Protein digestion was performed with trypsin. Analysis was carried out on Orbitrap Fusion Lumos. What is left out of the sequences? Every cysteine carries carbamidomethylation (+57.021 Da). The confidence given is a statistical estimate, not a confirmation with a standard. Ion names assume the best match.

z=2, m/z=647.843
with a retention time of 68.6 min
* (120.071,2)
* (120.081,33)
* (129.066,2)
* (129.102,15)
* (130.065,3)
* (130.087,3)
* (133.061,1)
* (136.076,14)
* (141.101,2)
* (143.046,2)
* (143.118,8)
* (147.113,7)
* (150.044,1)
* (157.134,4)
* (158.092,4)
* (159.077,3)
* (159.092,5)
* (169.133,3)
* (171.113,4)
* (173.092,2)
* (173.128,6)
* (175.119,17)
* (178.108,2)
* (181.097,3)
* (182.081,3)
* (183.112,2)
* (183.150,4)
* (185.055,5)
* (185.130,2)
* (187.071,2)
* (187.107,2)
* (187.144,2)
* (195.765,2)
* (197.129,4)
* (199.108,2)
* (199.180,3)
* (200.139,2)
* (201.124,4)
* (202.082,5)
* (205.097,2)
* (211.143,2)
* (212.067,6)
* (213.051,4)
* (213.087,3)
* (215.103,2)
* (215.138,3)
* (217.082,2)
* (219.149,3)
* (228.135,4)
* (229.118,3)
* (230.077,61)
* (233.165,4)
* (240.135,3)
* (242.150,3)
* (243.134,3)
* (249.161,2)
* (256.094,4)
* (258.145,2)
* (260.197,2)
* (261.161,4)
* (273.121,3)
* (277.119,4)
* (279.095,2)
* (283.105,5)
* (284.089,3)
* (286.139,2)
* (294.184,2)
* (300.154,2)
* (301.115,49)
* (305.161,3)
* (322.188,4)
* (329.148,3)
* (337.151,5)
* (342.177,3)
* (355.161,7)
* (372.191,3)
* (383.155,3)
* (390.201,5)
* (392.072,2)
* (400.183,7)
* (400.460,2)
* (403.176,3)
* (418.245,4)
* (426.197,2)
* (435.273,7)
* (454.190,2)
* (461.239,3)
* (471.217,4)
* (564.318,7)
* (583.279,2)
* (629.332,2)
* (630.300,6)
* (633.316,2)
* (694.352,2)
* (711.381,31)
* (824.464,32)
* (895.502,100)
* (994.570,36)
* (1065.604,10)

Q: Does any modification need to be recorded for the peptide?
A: No modifications to list.

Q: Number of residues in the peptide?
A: The peptide is 11 residues long.

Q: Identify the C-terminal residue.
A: Arginine [R].

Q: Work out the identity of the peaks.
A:
mz,ion
175.12,y1 +R
322.19,y2 +F
435.27,y3 +L
564.32,y4 +E
711.38,y5 +F
824.46,y6 +I
895.50,y7 +A
994.57,y8 +V
1065.60,y9 +A
230.08,b2 +DN
301.12,b3 +A
400.18,b4 +V
471.22,b5 +A
158.09,y1-NH3
305.16,y2-NH3
418.25,y3-NH3
694.35,y5-NH3
212.07,b2-H2O
213.05,b2-NH3
283.11,b3-H2O
284.09,b3-NH3
383.16,b4-NH3
454.19,b5-NH3
202.08,a2
273.12,a3
372.19,a4
143.12,AV-CO internal
157.13,AI-CO internal
171.11,AV internal
185.13,AI internal
215.14,EL-CO internal
233.17,IF-CO internal
242.15,AVA internal
243.13,EL internal
261.16,IF internal
277.12,FE internal
390.20,IFE internal
461.24,AIFE internal
120.08,immonium F

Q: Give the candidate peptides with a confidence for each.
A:
1) DNAVAIFELFR | 99%

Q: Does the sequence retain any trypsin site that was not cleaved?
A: None were missed.

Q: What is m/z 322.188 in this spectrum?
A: At m/z 322.188: y2, corresponding to the last 2 residues (FR), charge 1+.